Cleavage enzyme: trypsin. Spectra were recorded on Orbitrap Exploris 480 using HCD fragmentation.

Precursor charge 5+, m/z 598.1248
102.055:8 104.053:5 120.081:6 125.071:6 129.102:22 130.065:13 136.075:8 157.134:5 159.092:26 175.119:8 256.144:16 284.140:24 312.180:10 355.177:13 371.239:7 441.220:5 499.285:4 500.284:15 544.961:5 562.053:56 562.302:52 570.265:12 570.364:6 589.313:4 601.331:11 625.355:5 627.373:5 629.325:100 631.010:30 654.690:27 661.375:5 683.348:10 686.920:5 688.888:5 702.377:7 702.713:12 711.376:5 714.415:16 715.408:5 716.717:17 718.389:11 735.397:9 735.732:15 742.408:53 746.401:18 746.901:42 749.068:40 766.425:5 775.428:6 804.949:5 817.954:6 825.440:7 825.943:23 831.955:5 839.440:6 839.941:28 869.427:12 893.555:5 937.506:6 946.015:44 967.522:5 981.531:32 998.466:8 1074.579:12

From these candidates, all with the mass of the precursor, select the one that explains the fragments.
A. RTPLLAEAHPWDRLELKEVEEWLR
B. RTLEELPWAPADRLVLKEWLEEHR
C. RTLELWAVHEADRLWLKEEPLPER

Answer: B, RTLEELPWAPADRLVLKEWLEEHR.

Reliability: firm, 99%
Fragment matches: b5 (629.33); b6 (742.41); y15 2+ (946.02); y18 3+ (749.07); y16 2+ (981.53); y15 3+ (631.01); y16 3+ (654.69); imm(W) (159.09); internal-PW (284.14); y17 3+ (716.72); internal-PW-CO (256.14); a6 (714.42); b4 (500.28); internal-PWA (355.18); y4 (570.27); y17 2+ (1074.58); y6 (869.43); a5 (601.33); y5 (683.35); y2 (312.18); y7 (998.47); y1 (175.12); imm(E) (102.06); b3 (371.24); y15-NH3 2+ (937.51); y3 (441.22)